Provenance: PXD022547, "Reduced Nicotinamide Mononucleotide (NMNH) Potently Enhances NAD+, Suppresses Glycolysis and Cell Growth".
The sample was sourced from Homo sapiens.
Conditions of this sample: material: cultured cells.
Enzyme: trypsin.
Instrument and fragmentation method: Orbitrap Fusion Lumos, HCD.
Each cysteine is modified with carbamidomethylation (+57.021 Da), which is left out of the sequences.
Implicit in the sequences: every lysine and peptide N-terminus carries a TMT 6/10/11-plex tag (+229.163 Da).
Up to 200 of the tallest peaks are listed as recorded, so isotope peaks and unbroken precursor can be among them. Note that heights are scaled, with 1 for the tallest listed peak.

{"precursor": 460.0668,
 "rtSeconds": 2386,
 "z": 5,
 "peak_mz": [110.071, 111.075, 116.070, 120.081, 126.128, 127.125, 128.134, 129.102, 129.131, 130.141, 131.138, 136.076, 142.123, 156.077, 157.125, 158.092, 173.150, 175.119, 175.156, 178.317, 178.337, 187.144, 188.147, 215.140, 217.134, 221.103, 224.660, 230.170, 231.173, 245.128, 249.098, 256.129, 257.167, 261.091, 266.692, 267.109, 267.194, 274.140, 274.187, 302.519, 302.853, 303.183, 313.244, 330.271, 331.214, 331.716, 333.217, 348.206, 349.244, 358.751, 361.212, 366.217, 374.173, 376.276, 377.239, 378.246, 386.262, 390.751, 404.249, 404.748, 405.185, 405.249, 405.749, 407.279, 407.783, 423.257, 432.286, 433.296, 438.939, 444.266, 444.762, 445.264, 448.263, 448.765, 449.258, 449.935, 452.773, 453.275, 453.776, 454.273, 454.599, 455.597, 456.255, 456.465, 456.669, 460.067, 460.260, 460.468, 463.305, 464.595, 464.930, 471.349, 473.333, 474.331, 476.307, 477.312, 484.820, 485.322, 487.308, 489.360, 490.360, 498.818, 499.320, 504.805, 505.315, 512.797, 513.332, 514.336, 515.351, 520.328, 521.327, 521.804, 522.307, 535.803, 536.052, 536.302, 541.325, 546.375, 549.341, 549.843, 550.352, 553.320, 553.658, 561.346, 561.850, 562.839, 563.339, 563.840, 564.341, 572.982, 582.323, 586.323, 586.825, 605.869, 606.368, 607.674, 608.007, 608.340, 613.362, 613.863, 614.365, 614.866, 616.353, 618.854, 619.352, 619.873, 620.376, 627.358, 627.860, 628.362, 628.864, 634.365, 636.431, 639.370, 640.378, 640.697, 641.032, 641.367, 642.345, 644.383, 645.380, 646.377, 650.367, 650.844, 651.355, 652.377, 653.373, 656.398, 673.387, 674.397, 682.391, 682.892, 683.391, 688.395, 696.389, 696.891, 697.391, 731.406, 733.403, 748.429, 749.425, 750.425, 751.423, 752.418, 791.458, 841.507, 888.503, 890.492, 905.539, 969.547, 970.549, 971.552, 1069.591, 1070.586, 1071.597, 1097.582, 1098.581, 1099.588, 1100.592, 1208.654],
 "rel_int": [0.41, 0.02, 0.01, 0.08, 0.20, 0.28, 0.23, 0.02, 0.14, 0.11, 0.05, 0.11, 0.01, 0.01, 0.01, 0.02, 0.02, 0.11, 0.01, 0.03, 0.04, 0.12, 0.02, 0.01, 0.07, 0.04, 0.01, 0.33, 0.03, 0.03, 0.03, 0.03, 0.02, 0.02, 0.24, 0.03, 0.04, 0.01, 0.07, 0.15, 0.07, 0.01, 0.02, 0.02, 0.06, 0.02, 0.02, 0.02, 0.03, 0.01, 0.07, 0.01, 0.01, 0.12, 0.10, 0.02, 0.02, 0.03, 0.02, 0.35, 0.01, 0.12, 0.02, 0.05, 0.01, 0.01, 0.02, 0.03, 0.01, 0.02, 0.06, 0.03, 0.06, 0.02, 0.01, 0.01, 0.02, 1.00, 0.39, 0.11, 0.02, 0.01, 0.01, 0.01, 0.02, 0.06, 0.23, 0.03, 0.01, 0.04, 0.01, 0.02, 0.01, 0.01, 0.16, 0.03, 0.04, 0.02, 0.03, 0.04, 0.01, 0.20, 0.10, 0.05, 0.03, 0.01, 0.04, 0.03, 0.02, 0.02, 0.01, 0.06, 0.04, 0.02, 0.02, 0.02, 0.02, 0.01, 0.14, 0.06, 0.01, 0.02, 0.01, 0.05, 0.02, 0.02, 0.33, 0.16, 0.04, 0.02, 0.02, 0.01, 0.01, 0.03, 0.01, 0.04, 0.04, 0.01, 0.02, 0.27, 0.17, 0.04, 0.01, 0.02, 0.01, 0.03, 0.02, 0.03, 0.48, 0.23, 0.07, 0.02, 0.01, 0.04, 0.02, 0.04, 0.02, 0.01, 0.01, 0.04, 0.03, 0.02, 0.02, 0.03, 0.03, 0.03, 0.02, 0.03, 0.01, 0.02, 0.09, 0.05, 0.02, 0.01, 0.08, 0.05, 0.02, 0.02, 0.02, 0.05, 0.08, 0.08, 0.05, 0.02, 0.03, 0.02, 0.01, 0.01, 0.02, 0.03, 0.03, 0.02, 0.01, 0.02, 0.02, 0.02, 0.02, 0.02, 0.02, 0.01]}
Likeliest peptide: FVYKEEHPFEKR
Certainty: 99%
Chemical formula: C100[13C]12H169N22[15N]3O26
Monoisotopic mass: 2295.2984 Da
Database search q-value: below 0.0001
From protein: Gamma-aminobutyric acid receptor-associated protein (GABARAP, O95166)
Marked peaks:
110.071 → imm(H)
111.075 → imm(H) isotope
120.081 → imm(F)
126.128 → reporter ion
127.125 → reporter ion
128.134 → reporter ion
129.131 → reporter ion
130.141 → reporter ion
131.138 → reporter ion
136.076 → imm(Y)
158.092 → y1-NH3
175.119 → y1
217.134 → internal PF-CO
230.170 → tag ion
231.173 → tag ion isotope
245.128 → internal PF
249.098 → internal EH-H2O
266.692 → y2++
267.109 → internal EH
267.194 → y2++ isotope
302.519 → y5+++
302.853 → y5+++ isotope
331.214 → y3++
331.716 → y3++ isotope
348.206 → y6+++
349.244 → a1
374.173 → internal PFE
377.239 → b1
378.246 → b1 isotope
404.748 → y4++
405.249 → y4++ isotope
405.749 → y4++ 2nd isotope
444.266 → y5-H2O++
444.762 → y5-NH3++
445.264 → y5-NH3++ isotope
453.275 → y5++
453.776 → y5++ isotope
456.465 → p-H2O^5
456.669 → p-H2O^5 isotope
460.067 → p^5
464.595 → b7+++
464.930 → b7+++ isotope
476.307 → b2
477.312 → b2 isotope
487.308 → internal KE
498.818 → b4++
499.320 → b4++ isotope
512.797 → y6-H2O++
515.351 → y2-NH3
521.327 → internal YK
521.804 → y6++
522.307 → y6++ isotope
553.320 → y9+++
553.658 → y9+++ isotope
563.339 → b5++
563.840 → b5++ isotope
564.341 → b5++ 2nd isotope
586.323 → y7++
586.825 → y7++ isotope
607.674 → y10+++
608.007 → y10+++ isotope
608.340 → y10+++ 2nd isotope
616.353 → internal KEE
618.854 → b6-H2O++
619.352 → b6-H2O++ isotope
627.860 → b6++
628.362 → b6++ isotope
628.864 → b6++ 2nd isotope
639.370 → b3
640.378 → b3 isotope
640.697 → y11+++
641.032 → y11+++ isotope
641.367 → y11+++ 2nd isotope
650.367 → internal YKE
650.844 → y8++
696.389 → b7++
696.891 → b7++ isotope
697.391 → b7++ 2nd isotope
791.458 → y4-NH3
905.539 → y5